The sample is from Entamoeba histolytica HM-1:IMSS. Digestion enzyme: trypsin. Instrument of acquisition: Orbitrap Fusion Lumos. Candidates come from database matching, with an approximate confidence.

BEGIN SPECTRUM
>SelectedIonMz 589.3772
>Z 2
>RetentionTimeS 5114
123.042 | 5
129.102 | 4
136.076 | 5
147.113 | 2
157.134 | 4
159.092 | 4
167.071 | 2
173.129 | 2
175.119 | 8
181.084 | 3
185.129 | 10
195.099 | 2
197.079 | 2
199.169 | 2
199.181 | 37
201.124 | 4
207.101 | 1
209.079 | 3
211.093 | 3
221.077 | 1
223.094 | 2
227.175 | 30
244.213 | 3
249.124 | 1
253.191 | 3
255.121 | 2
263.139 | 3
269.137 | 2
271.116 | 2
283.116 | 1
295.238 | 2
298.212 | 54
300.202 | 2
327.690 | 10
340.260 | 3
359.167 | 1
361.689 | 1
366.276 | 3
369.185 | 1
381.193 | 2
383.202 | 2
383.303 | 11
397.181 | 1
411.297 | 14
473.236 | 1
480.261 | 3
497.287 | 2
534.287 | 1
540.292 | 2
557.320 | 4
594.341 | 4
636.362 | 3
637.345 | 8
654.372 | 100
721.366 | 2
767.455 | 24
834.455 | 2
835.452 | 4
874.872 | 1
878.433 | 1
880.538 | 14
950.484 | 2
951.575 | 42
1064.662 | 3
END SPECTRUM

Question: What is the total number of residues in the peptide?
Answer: Its length is 10 residues.

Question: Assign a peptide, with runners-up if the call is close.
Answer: ILALIPPWVR - 99%

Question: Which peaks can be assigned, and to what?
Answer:
m/z 157.134: internal-LA-CO
m/z 159.092: immonium W
m/z 175.119: y1
m/z 185.129: internal-LA
m/z 199.181: a2
m/z 227.175: b2
m/z 298.212: b3
m/z 327.690: y5^2+
m/z 381.193: internal-PPW
m/z 383.303: a4
m/z 411.297: b4
m/z 480.261: internal-PPWV
m/z 540.292: y4-NH3
m/z 557.320: y4
m/z 637.345: y5-NH3
m/z 654.372: y5
m/z 767.455: y6
m/z 880.538: y7
m/z 951.575: y8
m/z 1064.662: y9

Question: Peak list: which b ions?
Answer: b2, b3 and b4.